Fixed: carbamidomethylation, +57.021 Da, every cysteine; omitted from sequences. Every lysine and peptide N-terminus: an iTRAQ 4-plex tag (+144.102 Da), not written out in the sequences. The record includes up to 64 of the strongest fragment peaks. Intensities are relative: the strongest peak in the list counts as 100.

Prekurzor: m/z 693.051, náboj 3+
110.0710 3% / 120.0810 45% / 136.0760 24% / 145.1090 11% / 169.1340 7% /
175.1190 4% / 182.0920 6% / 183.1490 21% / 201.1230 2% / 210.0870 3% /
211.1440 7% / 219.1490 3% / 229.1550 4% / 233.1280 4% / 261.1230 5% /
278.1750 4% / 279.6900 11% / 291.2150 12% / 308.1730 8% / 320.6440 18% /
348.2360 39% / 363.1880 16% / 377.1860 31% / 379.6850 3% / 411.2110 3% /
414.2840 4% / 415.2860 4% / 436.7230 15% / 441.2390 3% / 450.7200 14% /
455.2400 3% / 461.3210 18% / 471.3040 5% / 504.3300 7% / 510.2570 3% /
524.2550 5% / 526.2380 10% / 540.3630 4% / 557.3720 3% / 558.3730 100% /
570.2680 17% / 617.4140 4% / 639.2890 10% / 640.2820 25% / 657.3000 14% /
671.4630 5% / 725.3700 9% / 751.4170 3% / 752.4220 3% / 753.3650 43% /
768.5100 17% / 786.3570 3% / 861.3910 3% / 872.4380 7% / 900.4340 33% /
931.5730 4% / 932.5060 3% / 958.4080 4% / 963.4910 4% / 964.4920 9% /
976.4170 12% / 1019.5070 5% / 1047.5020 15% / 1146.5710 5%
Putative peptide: EHDNLFFVYPIPLGK [confident, 99%]
Formula: C95[13C]6H149N21[15N]2O24
Calculated monoisotopic mass: 2076.1288 Da
Explained intensity: 74%
Backbone bonds with an ion: 13 of 14
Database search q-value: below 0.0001
Species: Mus musculus
Stretches of unproven order: E1-H2
Peak labels:
y1 +K: 291.2150
y2 +G: 348.2360
y3 +L: 461.3210
y4 +P: 558.3730
y4^2: 279.6900
y5 +I: 671.4630
y6 +P: 768.5100
y7 +Y: 931.5730
b2 +EH: 411.2110
b3 +D: 526.2380
b4 +N: 640.2820
b4^2: 320.6440
b5 +L: 753.3650
b5^2: 377.1860
b6 +F: 900.4340
b6^2: 450.7200
b7 +F: 1047.5020
b7^2: 524.2550
b8 +V: 1146.5710
y4-H2O: 540.3630
a5: 725.3700
a6: 872.4380
a7: 1019.5070
internal PI-CO: 183.1490
internal PI: 211.1440
internal YP-CO: 233.1280
internal YP: 261.1230
H immonium: 110.0710
F immonium: 120.0810
Y immonium: 136.0760
tag ion: 145.1090

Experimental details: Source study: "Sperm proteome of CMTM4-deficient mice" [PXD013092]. The sample was prepared from Mus musculus. The sample: material: sperm; itraq mix: Cmtm4 knockout and wild type. Protease used: trypsin. Instrument of acquisition: Q Exactive.